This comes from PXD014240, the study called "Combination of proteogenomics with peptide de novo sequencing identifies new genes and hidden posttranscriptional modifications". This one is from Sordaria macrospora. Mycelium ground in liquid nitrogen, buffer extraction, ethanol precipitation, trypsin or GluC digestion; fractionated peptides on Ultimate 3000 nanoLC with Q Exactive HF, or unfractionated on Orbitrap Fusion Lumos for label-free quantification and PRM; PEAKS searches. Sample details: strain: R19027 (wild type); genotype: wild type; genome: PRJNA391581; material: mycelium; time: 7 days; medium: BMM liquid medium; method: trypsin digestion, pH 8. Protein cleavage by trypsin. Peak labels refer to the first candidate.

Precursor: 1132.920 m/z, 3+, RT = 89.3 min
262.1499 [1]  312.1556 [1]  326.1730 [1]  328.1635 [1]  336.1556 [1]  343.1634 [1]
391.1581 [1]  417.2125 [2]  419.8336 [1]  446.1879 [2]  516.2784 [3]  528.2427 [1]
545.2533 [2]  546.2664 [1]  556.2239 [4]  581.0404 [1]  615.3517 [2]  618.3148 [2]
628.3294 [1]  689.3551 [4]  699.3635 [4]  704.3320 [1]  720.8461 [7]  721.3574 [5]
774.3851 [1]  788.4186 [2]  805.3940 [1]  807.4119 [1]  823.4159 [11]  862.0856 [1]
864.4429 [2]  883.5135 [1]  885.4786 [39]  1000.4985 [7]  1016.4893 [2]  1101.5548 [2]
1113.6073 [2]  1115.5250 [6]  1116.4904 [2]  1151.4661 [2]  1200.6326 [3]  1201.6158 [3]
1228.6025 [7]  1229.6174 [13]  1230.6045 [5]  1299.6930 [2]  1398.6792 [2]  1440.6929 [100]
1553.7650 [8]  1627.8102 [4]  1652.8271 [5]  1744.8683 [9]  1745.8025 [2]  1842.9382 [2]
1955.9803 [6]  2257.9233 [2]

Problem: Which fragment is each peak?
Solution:
- 262.15: y2
- 312.16: internal DPV
- 417.21: internal PTFA
- 446.19: b4
- 516.28: internal PTFAV
- 545.25: b5
- 556.22: internal PDLDD
- 618.31: y5
- 689.36: y6
- 720.85: y13++
- 788.42: y7
- 823.42: b15++
- 864.44: b16-NH3++
- 885.48: y8
- 1000.50: y9
- 1115.53: y10
- 1201.62: a11
- 1228.60: y11
- 1229.62: b11
- 1440.69: y13
- 1553.77: y14
- 1627.81: b15-H2O
- 1652.83: y15
- 1744.87: b16

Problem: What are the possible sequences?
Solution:
#1 TTDQVSVDQRVPTFAVVLPDLDDPVAQEVSR: high, 99%

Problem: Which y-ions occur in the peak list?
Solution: y2, y5, y6, y7, y8, y9, y10, y11, y13, y14 and y15.

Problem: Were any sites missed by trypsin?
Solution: Missed after R10; count 1.

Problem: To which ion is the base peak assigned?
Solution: The signal at m/z 1440.6929 is annotated y13: the last 13 residues (PDLDDPVAQEVSR), charge 1+.